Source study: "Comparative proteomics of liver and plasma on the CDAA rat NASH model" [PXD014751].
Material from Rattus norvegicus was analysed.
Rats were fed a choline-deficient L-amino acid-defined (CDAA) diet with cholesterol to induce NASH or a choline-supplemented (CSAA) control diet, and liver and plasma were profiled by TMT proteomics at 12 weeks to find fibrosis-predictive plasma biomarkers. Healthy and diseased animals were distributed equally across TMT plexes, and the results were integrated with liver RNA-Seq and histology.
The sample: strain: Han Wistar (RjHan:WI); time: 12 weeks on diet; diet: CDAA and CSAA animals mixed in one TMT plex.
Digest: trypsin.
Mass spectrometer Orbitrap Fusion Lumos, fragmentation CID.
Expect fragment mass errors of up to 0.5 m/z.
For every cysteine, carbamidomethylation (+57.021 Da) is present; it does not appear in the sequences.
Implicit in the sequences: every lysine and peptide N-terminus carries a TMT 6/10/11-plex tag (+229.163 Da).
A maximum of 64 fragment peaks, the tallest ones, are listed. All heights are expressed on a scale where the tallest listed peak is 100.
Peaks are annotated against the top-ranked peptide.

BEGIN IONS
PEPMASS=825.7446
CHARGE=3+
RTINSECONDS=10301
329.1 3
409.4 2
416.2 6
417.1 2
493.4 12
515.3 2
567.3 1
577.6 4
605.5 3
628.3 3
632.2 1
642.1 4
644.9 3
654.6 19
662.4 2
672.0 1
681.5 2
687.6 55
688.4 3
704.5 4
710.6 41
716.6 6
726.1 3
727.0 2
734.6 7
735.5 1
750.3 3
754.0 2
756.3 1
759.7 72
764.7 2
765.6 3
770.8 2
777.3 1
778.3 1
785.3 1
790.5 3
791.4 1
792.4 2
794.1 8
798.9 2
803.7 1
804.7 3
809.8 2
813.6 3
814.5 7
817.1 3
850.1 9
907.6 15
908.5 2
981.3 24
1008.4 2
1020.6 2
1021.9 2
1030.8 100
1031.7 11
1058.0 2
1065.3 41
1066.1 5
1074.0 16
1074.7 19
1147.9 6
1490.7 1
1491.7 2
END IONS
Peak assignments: y2 329.1, y3 416.2, y8 1008.4, y13 1490.7, b2 716.6, b5 2+ 493.4, b7 2+ 577.6, b8 2+ 642.1, b10 2+ 734.6, b11 2+ 814.5, b12 2+ 850.1, b13 2+ 907.6, b14 2+ 981.3, b15 2+ 1030.8, b16 2+ 1074.0, b17 2+ 1147.9, b16-H2O 2+ 1065.3, y3 iso1 417.1
Peptide matches:
1) EKTPAPAEGQCADFVSFY [99%]
Chemical formula: C106[13C]8H169N23[15N]2O34S | Calculated mass: 2474.2194 Da | Cleavages seen: 12 of 17 | Source protein: Malonyl-CoA decarboxylase, mitochondrial (Mlycd, Q920F5) | Location: 57-74 | Organism: Rattus norvegicus